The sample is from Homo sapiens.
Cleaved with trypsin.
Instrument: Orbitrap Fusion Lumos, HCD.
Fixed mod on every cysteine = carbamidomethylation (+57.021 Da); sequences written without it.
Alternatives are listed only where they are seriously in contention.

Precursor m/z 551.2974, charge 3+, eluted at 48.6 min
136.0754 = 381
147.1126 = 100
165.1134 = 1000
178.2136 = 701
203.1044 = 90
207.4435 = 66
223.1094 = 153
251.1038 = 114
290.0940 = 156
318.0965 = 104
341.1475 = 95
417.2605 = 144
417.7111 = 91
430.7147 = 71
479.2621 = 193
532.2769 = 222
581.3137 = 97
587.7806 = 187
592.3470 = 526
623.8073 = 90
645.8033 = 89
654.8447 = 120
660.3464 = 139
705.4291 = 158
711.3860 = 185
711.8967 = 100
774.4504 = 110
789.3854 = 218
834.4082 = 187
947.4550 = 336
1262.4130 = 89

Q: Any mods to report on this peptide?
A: Yes. Modification(s): a diglycine remnant of ubiquitin on K12.

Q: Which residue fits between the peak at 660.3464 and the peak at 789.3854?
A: The gap is 129.0390, which matches glutamate (E), residue mass 129.0426.

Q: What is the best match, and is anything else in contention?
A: HEVLLISAEQDK[GG]R [99%]

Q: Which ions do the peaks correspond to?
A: 417.2605 [y2] | 430.7147 [y6++] | 479.2621 [b4] | 592.3470 [b5] | 660.3464 [y4] | 705.4291 [b6] | 774.4504 [b7-H2O] | 789.3854 [y5] | 947.4550 [y7]

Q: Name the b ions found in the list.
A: b4, b5 and b6.

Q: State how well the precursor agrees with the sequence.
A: Theoretical m/z = 551.2969, thus error = +0.9 ppm.